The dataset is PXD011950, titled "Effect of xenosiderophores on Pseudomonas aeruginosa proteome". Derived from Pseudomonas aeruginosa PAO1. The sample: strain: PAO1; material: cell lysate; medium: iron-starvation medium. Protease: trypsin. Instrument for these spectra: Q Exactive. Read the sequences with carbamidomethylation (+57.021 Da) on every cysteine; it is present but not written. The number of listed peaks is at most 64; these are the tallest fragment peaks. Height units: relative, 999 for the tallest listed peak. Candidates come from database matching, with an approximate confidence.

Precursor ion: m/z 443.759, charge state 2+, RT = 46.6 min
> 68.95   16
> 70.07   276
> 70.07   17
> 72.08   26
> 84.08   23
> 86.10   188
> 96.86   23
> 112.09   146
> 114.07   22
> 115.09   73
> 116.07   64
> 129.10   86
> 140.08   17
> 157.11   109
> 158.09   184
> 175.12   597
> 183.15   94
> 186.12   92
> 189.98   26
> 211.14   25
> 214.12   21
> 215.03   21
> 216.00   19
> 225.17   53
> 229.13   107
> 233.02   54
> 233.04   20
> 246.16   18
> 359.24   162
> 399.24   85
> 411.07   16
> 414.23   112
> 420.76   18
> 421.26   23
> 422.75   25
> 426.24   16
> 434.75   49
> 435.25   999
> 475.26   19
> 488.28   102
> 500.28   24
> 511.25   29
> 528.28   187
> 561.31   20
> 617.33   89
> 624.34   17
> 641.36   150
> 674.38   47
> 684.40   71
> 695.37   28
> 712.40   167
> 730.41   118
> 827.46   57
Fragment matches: 86.10 [imm. L/I] | 112.09 [imm. R-NH3] | 157.11 [y1-H2O] | 158.09 [y1-NH3] | 175.12 [y1] | 229.13 [y2-NH3] | 246.16 [y2] | 359.24 [y3] | 399.24 [b3] | 434.75 [parent-H2O 2+] | 435.25 [parent-NH3 2+] | 488.28 [y4] | 500.28 [a4] | 511.25 [b4-NH3] | 528.28 [b4] | 617.33 [y5] | 624.34 [b5-NH3] | 641.36 [b5] | 684.40 [a6] | 695.37 [b6-NH3] | 712.40 [b6] | 730.41 [y6]
Peptide matches:
- RIEELAR (toss-up, 50%)
- RIEEIAR (toss-up, 50%)
The sequence fits with Ile and with Leu.